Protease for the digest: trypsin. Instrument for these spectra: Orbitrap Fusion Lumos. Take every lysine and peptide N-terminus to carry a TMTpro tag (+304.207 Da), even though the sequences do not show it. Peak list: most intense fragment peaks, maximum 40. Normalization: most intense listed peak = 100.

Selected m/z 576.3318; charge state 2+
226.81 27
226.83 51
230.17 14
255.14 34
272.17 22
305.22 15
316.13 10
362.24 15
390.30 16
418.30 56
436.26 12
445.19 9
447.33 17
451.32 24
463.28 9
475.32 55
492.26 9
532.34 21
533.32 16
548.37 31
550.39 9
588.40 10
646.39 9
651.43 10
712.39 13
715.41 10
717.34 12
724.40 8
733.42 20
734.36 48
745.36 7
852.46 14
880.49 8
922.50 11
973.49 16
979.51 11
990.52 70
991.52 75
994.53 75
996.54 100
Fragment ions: {"b1": 418.30, "y6": 734.36, "y2-NH3": 255.14, "y2": 272.17, "b4": 733.42, "a1": 390.30, "cleaved tag": 305.22, "y6-NH3": 717.34, "int(PMS)": 316.13, "b4-H2O": 715.41, "b3": 646.39, "b5": 880.49}
What it could be: {"LPMSFPR": "90%"}
Modified residues: only the fixed ones
Chemical formula: C47[13C]7H87N11[15N]2O12S
Precursor mass error: -0.3 ppm
Intensity explained: 26%
Bond coverage: 4 of 6
Measured neutral mass: 1150.649 Da
Order not shown by the fragments: P2-M3, P6-R7